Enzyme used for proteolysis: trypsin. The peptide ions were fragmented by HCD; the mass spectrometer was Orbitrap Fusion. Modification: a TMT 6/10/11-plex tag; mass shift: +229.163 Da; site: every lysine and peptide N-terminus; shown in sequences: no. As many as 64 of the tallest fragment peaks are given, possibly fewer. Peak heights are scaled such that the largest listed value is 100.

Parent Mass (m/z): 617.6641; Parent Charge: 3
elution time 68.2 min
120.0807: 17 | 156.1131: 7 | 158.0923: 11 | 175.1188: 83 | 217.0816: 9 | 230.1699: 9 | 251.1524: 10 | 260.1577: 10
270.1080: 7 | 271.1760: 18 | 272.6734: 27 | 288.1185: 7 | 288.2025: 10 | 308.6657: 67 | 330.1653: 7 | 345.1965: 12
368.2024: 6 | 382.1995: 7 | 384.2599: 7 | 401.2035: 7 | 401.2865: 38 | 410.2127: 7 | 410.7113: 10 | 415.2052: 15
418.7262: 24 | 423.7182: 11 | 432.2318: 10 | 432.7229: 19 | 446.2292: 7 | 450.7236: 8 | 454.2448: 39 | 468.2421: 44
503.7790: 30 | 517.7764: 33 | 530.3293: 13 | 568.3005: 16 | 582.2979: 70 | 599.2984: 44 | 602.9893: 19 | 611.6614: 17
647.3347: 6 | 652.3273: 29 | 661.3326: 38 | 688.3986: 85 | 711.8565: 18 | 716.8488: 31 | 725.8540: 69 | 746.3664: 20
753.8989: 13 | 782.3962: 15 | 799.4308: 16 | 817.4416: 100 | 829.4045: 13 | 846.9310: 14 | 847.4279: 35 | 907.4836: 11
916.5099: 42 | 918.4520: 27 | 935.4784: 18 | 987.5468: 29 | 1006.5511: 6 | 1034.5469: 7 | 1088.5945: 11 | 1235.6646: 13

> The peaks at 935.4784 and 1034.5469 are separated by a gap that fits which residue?
The difference is 99.0685, which corresponds to valine (V), residue mass 99.0684.

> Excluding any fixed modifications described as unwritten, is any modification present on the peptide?
No, none to report.

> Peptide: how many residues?
Peptide length = 14 residues.

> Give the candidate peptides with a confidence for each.
DRDFTAVEASELIR (very high)

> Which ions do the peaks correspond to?
175.1188 -> y1, 288.2025 -> y2, 401.2865 -> y3, 530.3293 -> y4, 688.3986 -> y6, 817.4416 -> y7, 916.5099 -> y8, 987.5468 -> y9, 1088.5945 -> y10, 1235.6646 -> y11, 753.8989 -> y13^2, 345.1965 -> b1, 251.1524 -> b2^2, 308.6657 -> b3^2, 382.1995 -> b4^2, 432.7229 -> b5^2, 935.4784 -> b6, 468.2421 -> b6^2, 1034.5469 -> b7, 517.7764 -> b7^2, 582.2979 -> b8^2, 661.3326 -> b10^2, 725.8540 -> b11^2, 782.3962 -> b12^2, 158.0923 -> y1-NH3, 271.1760 -> y2-NH3, 384.2599 -> y3-NH3, 799.4308 -> y7-H2O, 599.2984 -> b3-NH3, 746.3664 -> b4-NH3, 423.7182 -> b5-H2O^2, 918.4520 -> b6-NH3, 652.3273 -> b10-H2O^2, 716.8488 -> b11-H2O^2, 907.4836 -> a6, 1006.5511 -> a7, 611.6614 -> precursor-H2O^3, 217.0816 -> internal-SE, 270.1080 -> internal-EAS-H2O, 288.1185 -> internal-EAS, 330.1653 -> internal-SEL, 401.2035 -> internal-TAVE, 120.0807 -> immonium F, 230.1699 -> cleaved tag

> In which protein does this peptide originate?
Proteasome subunit beta type-4 (Prosbeta7, Q9VNA5), residues 207 to 220.

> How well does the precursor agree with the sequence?
The expected m/z is 617.6652, making the error -1.7 ppm.